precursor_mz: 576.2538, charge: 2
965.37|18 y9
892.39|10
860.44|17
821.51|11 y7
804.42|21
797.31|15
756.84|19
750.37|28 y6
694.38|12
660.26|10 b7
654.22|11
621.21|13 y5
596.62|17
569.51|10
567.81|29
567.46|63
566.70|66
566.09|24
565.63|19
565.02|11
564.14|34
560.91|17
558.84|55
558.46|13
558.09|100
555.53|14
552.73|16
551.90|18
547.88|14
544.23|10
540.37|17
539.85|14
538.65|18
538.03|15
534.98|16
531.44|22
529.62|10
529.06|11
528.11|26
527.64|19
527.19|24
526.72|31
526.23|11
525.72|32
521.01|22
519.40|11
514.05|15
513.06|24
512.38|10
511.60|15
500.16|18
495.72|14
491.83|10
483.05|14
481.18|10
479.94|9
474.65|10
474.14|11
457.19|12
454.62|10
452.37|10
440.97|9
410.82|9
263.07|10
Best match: VSSGAEEMADR
Confidence: 0.99
Mods: none; Molecular formula: C44H74N14O20S; Calculated monoisotopic mass: 1150.4925 Da; Precursor error: +0.5 ppm; Intensity explained: 6%; Protein match: DNA repair protein complementing XP-C cells homolog (Xpc, P51612); Location: 506-516; Taxon: Mus musculus; Neutral mass: 1150.493 Da

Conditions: Taxon: Mus musculus. Conditions of this sample: material: retina. Digest: trypsin. Instrument: Orbitrap Eclipse (fragmentation by CID). Fragment masses are of low resolution, good to about 0.5 m/z.